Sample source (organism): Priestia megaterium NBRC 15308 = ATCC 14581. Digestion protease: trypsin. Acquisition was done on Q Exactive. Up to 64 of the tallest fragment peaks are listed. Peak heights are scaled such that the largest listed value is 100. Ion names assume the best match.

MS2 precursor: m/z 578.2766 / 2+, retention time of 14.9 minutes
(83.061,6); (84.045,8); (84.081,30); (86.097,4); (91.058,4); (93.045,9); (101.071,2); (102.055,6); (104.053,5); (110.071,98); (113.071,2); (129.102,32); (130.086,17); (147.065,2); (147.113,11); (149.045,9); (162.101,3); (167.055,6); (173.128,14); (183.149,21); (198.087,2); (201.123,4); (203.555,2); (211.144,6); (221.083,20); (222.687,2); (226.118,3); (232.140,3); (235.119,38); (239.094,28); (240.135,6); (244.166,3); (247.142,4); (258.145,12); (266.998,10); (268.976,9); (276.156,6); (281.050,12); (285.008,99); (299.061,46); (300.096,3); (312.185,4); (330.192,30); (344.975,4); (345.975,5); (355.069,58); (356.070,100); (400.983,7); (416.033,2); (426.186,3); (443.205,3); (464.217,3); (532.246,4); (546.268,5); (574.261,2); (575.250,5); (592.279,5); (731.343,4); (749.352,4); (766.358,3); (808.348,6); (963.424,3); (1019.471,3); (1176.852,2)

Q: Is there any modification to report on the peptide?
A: Nope.

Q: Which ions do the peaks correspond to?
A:
147.113: y1
276.156: y2
464.217: y4
592.279: y5
808.348: y7
235.119: b2
749.352: b7
129.102: y1-H2O
130.086: y1-NH3
258.145: y2-H2O
574.261: y5-H2O
575.250: y5-NH3
330.192: b3-H2O
546.268: b5-H2O
731.343: b7-H2O
84.045: E-H2O immonium
84.081: K-NH3 immonium
86.097: L/I immonium
101.071: Q immonium
102.055: E immonium
104.053: M immonium
110.071: H immonium

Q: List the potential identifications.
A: {"HPLTDQGMEK": "99%"}

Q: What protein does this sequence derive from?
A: Probable transaldolase (fsa, A0A0B6AN70), residues 202 to 211.

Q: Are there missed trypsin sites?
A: No site was missed.

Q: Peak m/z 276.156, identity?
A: Ion: y2. m/z: 276.156. Corresponds to the last 2 residues (EK), charge 1+.

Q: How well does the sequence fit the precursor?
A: The expected m/z is 578.2768, making the error -0.3 ppm.